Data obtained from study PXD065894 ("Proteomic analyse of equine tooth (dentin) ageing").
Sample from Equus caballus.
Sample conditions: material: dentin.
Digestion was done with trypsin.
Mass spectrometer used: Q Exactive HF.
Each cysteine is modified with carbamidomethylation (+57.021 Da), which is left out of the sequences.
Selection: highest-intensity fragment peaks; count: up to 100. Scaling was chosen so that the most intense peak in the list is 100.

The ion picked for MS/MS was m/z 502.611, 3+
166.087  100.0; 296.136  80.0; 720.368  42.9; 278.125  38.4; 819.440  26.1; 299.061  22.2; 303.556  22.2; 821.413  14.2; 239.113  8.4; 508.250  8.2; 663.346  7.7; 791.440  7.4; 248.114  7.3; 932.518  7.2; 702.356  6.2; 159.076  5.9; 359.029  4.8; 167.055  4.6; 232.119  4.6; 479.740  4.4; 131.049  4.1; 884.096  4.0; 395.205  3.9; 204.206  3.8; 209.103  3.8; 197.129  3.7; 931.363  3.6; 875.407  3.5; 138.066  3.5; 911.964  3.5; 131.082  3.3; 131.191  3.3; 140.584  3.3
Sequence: SAHPVLDTHGVIIF
Conf.: very high, 99%
Molecular formula: C70H108N18O19; Calculated mass: 1504.8038 Da; Backbone bonds with an ion: 7 of 13; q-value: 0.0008; From protein: Collagen alpha-2(XI) chain (COL11A2, A0A9L0SVZ6); Observed mass: 1504.811 Da; Cleavage: one end was not made by the enzyme; Order taken from the database: S1-A2, P4-D7, V11-I13
Identified fragments:
131.08	a2
159.08	b2
166.09	y1
197.13	int(PV)
209.10	int(AH)
239.11	int(TH)
278.13	b3-H2O
296.14	b3
395.21	int(THGV)
479.74	b9++
508.25	b10++
663.35	int(PVLDTH)
702.36	b7-H2O
720.37	b7
821.41	b8